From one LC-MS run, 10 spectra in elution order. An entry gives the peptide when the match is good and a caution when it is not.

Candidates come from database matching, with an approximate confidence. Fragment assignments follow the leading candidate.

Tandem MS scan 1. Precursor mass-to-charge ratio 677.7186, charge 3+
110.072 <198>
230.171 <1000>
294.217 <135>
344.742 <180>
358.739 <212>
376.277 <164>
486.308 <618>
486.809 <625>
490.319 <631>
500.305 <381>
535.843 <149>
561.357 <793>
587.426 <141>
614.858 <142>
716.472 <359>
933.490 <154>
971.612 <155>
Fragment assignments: y(1) = 376.277 | y(3) = 490.319 | y(4) = 561.357 | y(7) = 933.490 | b(1) = 587.426 | b(1)^2 = 294.217 | b(2) = 716.472 | b(2)^2 = 358.739 | b(4)^2 = 500.305 | intact tag = 230.171
Likeliest peptide: (tmt)-K(tmt)EPWVEQDAGGK(tmt)
Confidence: 99%
Monoisotopic mass: 2030.1405 Da
Intensity explained: 66%
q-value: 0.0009
Order not shown by the fragments: P3-W4, E6-D8

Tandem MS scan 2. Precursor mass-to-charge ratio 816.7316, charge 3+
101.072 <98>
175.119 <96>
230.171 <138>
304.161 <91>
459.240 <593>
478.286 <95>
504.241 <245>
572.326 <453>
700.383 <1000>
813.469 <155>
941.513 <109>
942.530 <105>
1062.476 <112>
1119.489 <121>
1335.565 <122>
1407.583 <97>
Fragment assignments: y(1) = 175.119 | y(2) = 304.161 | y(4) = 504.241 | y(9) = 1062.476 | y(10) = 1119.489 | y(12) = 1335.565 | b(2) = 459.240 | b(3) = 572.326 | b(4) = 700.383 | b(5) = 813.469 | b(6) = 941.513 | immonium Q = 101.072 | intact tag = 230.171
Likeliest peptide: (tmt)-NDLQLQVASEGENLSDAEER with an M+2 precursor
Confidence: 99%
Monoisotopic mass: 2445.1822 Da
Intensity explained: 92%
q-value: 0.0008
Order not shown by the fragments: N1-D2, V7-A8, S9-E10, E12-D16, A17-E18

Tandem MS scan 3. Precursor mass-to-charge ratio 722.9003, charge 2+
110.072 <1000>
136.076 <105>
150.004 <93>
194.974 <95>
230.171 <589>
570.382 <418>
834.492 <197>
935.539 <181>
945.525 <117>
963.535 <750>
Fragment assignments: b(4) = 570.382 | b(6) = 834.492 | b(7) = 963.535 | b(7)-H2O = 945.525 | a(7) = 935.539 | immonium H = 110.072 | immonium Y = 136.076 | intact tag = 230.171
Likeliest peptide: (tmt)-GILGYTEHQVV
Confidence: 85%
Monoisotopic mass: 1443.7925 Da
Intensity explained: 95%
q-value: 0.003
Species: Danio rerio
Order not shown by the fragments: G1-G4, Y5-T6, H8-V11

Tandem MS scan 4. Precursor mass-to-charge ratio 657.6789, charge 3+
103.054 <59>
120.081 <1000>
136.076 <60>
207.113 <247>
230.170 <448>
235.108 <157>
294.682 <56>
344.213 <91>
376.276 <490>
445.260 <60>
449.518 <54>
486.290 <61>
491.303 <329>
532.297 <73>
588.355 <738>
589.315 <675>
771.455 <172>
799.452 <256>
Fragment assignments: y(1) = 376.276 | y(2) = 491.303 | y(3) = 588.355 | y(3)^2 = 294.682 | b(1) = 344.213 | b(2) = 445.260 | b(3) = 532.297 | b(4) = 589.315 | b(6) = 799.452 | a(6) = 771.455 | int SF-CO = 207.113 | int SF = 235.108 | immonium F = 120.081 | intact tag = 230.170
Likeliest peptide: (tmt)-NTSGPLSFDSFPDK(tmt) with an M+1 precursor
Confidence: 99%
Monoisotopic mass: 1969.0199 Da
Intensity explained: 95%
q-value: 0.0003
Species: Danio rerio
Order not shown by the fragments: P5-L6, S7-F11

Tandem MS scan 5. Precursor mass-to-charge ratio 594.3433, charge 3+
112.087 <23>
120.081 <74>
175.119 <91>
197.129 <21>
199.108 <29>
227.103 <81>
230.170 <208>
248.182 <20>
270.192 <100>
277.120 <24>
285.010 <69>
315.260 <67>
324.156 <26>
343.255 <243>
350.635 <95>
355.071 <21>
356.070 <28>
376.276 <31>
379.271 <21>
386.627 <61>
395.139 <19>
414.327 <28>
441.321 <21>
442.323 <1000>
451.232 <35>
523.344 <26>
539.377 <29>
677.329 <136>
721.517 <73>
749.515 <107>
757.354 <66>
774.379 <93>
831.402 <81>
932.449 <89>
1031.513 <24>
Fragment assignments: y(1) = 175.119 | y(3) = 451.232 | y(5) = 677.329 | y(6) = 774.379 | y(7) = 831.402 | y(8) = 932.449 | y(9) = 1031.513 | b(1) = 343.255 | b(2) = 442.323 | b(3) = 539.377 | b(5) = 749.515 | y(6)-NH3 = 757.354 | a(1) = 315.260 | a(2) = 414.327 | a(5) = 721.517 | int VP = 197.129 | int PE-CO = 199.108 | int PE = 227.103 | int EF = 277.120 | int PPE = 324.156 | immonium R-NH3 = 112.087 | immonium F = 120.081 | intact tag = 230.170
Likeliest peptide: (tmt)-IVPPIVTGPPEFER with an M+1 precursor
Confidence: 99%
Monoisotopic mass: 1779.0134 Da
Intensity explained: 84%
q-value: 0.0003
Species: Danio rerio
Order not shown by the fragments: P4-I5, P10-E11, F12-E13

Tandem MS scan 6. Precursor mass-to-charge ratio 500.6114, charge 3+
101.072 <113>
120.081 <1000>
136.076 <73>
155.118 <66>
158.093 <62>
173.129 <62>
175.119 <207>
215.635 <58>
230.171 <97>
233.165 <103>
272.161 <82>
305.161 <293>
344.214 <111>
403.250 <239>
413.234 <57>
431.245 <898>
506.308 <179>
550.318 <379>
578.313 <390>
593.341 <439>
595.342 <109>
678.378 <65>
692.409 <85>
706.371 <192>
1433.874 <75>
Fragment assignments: y(1) = 175.119 | y(4) = 506.308 | y(5) = 593.341 | y(6) = 692.409 | b(2) = 344.214 | b(3) = 431.245 | b(4) = 578.313 | b(5) = 706.371 | y(1)-NH3 = 158.093 | y(2)-NH3 = 305.161 | b(3)-H2O = 413.234 | a(3) = 403.250 | a(4) = 550.318 | a(5) = 678.378 | int SAL = 272.161 | immonium Q = 101.072 | immonium F = 120.081 | intact tag = 230.171
Likeliest peptide: (tmt)-GGSFQTVSALFR with an M+1 precursor
Confidence: 99%
Monoisotopic mass: 1497.8143 Da
Intensity explained: 90%
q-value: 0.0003
Order not shown by the fragments: G1-G2, A9-F11

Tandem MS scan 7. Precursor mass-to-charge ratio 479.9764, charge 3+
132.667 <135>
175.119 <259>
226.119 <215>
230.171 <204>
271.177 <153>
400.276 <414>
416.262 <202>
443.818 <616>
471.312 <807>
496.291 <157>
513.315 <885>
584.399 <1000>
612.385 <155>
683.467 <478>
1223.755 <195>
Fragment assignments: y(1) = 175.119 | y(3) = 416.262 | y(4) = 513.315 | y(5) = 612.385 | b(2) = 400.276 | b(3) = 471.312 | b(4) = 584.399 | b(5) = 683.467 | y(2)-NH3 = 271.177 | y(4)-NH3 = 496.291 | int PQ = 226.119 | intact tag = 230.171
Likeliest peptide: (tmt)-LGAIVAAVPQIR with an M+1 precursor
Confidence: 99%
Monoisotopic mass: 1435.9078 Da
Intensity explained: 84%
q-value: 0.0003
Species: Danio rerio
Order not shown by the fragments: L1-G2, Q10-I11

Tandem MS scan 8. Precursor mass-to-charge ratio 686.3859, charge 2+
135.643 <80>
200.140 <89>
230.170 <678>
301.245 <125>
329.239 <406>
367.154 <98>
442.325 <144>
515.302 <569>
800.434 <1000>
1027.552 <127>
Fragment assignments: b(1) = 329.239 | b(3) = 515.302 | b(6) = 800.434 | b(8) = 1027.552 | a(1) = 301.245 | intact tag = 230.170
Likeliest peptide: (tmt)-VADIGDINVNL
Confidence: 80%

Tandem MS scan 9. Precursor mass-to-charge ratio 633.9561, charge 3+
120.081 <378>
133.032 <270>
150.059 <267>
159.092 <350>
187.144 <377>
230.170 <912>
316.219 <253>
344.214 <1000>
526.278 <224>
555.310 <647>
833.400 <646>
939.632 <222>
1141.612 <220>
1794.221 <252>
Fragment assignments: y(1) = 150.059 | b(1) = 344.214 | b(3) = 555.310 | b(5) = 833.400 | a(1) = 316.219 | immonium W = 159.092 | intact tag = 230.170
Likeliest peptide: (tmt)-NPNYDSWTIDSDIM
Confidence: 90%
Monoisotopic mass: 1898.8559 Da
Intensity explained: 68%
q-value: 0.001
Species: Danio rerio
Order not shown by the fragments: P2-N3, Y4-D5, S6-I13

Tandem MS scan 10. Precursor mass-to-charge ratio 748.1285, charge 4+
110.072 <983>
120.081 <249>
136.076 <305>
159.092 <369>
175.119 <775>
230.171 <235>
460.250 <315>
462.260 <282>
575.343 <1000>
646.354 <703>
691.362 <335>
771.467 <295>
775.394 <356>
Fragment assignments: y(1) = 175.119 | y(4) = 460.250 | y(6) = 646.354 | y(7) = 775.394 | b(2) = 462.260 | b(3) = 575.343 | b(5) = 771.467 | immonium H = 110.072 | immonium Y = 136.076 | immonium W = 159.092 | intact tag = 230.171
Likeliest peptide: (tmt)-MTLPVVATHYLDNTNQWESVGIDR with an M+1 precursor
Confidence: 80%

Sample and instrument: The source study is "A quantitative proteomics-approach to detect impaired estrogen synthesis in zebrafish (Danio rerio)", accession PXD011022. Origin (species): Danio rerio. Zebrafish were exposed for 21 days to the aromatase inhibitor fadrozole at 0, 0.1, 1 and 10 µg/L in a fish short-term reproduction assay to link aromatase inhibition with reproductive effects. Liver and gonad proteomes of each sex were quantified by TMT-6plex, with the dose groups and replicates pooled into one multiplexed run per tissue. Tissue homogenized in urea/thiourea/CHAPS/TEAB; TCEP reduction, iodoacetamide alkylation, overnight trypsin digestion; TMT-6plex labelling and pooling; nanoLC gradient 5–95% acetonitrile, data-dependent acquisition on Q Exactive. Sample conditions: material: liver; time: 21 days exposure. The peptides result from digestion with trypsin. The data come from Q Exactive.